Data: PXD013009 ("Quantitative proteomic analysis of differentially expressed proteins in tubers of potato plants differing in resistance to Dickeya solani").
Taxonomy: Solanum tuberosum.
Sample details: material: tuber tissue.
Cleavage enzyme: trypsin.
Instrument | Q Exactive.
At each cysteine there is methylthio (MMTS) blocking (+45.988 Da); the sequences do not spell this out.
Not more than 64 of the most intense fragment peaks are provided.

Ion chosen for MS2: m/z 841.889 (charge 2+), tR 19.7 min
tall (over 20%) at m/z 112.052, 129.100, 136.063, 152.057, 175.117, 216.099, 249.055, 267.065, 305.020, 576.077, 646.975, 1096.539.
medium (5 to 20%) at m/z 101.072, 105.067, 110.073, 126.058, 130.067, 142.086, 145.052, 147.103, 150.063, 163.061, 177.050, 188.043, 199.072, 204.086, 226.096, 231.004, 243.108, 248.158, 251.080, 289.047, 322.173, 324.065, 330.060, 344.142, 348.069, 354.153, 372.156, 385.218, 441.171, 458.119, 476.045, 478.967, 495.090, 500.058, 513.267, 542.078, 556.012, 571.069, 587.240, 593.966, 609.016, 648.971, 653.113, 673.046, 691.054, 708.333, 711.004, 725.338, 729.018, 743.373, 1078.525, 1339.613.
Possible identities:
- SQQNEPQQTEQHTK (confidence 90%)
Modified residues: none
Explained intensity: 20%
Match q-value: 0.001
Assignments: 248.158 -> y2; 385.218 -> y3; 743.373 -> y6; 1096.539 -> y9; 1339.613 -> y11; 216.099 -> b2; 587.240 -> b5; 129.100 -> y1-H2O; 1078.525 -> y9-H2O; 725.338 -> y12-H2O++; 199.072 -> b2-NH3; 441.171 -> b4-NH3; 101.072 -> immonium Q; 110.073 -> immonium H